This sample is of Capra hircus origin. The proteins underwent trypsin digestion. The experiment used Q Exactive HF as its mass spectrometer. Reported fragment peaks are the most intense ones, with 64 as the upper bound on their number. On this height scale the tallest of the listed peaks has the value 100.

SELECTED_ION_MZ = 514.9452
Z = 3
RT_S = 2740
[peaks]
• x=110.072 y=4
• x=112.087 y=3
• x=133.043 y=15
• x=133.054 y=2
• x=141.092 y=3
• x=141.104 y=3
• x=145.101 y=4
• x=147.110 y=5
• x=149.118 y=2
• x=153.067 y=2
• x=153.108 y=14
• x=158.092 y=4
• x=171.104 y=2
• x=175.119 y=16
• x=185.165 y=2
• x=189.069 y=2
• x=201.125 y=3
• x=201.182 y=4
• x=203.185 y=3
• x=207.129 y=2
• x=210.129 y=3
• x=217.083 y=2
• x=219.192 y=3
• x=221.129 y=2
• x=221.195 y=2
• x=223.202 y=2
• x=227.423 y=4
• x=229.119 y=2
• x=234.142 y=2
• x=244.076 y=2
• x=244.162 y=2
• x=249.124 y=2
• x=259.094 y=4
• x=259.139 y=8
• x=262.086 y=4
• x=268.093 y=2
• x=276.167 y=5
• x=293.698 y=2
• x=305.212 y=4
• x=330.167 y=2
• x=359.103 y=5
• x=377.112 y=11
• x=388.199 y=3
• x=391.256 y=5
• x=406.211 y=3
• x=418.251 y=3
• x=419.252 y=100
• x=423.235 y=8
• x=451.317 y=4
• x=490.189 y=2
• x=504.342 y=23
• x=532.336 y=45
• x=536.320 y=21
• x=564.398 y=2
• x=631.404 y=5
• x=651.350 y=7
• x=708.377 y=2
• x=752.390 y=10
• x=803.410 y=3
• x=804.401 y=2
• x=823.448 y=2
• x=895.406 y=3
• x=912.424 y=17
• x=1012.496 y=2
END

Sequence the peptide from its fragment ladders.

The 3+ precursor at m/z 514.9452 corresponds to a neutral mass of 1541.814 Da.

Beginning at water plus a proton (19.018), read the y ions from the C-terminus:
y1 175.119: +156.101 = R
y2 276.167: +101.048 = T
y3 423.235: +147.068 = F
y4 536.320: +113.085 = L/I
y5 651.350: +115.030 = D
y6 752.390: +101.040 = T
y7 912.424: +160.034 = C(+57.02)
From the last y ion to the whole peptide (MH+): 630.40 = a gap (residues unknown)

From the N-terminus, the b series, with one proton (1.007) as its origin:
b1 419.252: +418.245 = N with the terminal +304.21
b2 532.336: +113.084 = L/I
b3 631.404: +99.068 = V

The peptide comes out as (+304.21)-NLVC(+57.02)TDLFTR, calculated mass 1541.818 Da. These steps cannot tell L from I.

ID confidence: near certain, 99%
Matched peaks: 112.087: imm. R-NH3 | 133.043: imm. C(cam) | 158.092: y1-NH3 | 175.119: y1 | 201.125: internal DL-CO | 217.083: internal TD | 221.129: internal FT-CO | 229.119: internal DL | 244.076: internal C(+57.02)T-H2O | 249.124: internal FT | 259.139: y2-NH3 | 262.086: internal C(+57.02)T | 276.167: y2 | 305.212: intact tag | 330.167: internal TDL | 359.103: internal C(+57.02)TD-H2O | 377.112: internal C(+57.02)TD | 391.256: a1 | 406.211: y3-NH3 | 419.252: b1 | 423.235: y3 | 504.342: a2 | 532.336: b2 | 536.320: y4 | 631.404: b3 | 651.350: y5 | 752.390: y6 | 895.406: y7-NH3 | 912.424: y7